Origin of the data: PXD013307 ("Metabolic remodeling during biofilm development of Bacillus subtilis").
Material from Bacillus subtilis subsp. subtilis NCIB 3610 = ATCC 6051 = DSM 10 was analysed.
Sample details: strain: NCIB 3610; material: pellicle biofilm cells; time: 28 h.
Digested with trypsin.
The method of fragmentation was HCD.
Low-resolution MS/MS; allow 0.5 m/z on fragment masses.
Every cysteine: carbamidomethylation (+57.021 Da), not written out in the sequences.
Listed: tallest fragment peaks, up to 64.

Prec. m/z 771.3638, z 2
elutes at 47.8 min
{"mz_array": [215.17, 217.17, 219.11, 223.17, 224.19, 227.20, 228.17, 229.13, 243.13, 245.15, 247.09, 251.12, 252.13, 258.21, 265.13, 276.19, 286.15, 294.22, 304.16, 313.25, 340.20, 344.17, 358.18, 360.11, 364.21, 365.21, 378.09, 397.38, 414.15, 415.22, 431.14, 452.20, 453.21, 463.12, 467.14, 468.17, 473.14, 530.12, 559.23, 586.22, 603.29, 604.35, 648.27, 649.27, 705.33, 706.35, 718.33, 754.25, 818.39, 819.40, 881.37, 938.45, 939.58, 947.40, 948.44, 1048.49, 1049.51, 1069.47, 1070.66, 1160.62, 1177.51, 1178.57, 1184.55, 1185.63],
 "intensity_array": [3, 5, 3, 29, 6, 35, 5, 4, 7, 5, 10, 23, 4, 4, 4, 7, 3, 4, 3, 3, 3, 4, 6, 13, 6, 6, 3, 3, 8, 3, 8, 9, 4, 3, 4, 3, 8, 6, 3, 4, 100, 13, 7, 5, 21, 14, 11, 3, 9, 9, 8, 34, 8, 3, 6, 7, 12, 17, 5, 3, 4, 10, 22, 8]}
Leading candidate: ILMDMGYDPMVTR
Estimated probability: 99%
Molecular formula: C66H108N16O20S3 | Theoretical neutral mass: 1540.7088 Da | Precursor error: +2.8 ppm | Explained intensity: 46% | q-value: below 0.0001 | Observed mass: 1540.713 Da
Ion assignments: 227.20 = b2, 258.21 = y2-18, 276.19 = y2, 340.20 = b3-18, 360.11 = y6^2, 473.14 = b4, 603.29 = y5, 718.33 = y6, 881.37 = y7, 938.45 = y8, 939.58 = y8 isotope, 1069.47 = y9, 1070.66 = y9 isotope, 1184.55 = y10, 1185.63 = y10 isotope